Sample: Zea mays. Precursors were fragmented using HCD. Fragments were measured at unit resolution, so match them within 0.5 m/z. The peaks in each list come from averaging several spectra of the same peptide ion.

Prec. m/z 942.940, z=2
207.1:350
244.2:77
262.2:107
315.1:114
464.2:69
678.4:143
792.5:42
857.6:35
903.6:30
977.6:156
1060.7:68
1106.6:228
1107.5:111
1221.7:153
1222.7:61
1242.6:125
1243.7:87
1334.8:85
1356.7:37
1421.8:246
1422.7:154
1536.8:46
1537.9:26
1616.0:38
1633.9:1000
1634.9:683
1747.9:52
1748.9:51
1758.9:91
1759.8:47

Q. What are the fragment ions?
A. y2 +SR (262.2), y5 +WTE (678.4), y8 +SVL (977.6), y9 +E (1106.6), y10 +D (1221.7), y11 +L (1334.8), y12 +S (1421.8), y13 +D (1536.8), y14 +P (1633.9), y15 +N (1747.9), b4 (464.2), y2-H2O (244.2), y14-H2O (1616.0), y9 13C (1107.5), y10 13C (1222.7), y12 13C (1422.7), y13 13C (1537.9), y14 13C (1634.9), y15 13C (1748.9)

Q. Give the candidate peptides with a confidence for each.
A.
#1 HNPDSLDESVLWTESR	very high

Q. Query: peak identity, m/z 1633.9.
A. That peak, m/z 1633.9, is y14: the last 14 residues (PDSLDESVLWTESR), charge 1+.

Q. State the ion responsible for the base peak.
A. The m/z 1633.9 peak is y14, meaning the last 14 residues (PDSLDESVLWTESR), charge 1+.

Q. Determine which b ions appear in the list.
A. b4.

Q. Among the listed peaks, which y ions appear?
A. y2, y5, y8, y9, y10, y11, y12, y13, y14 and y15.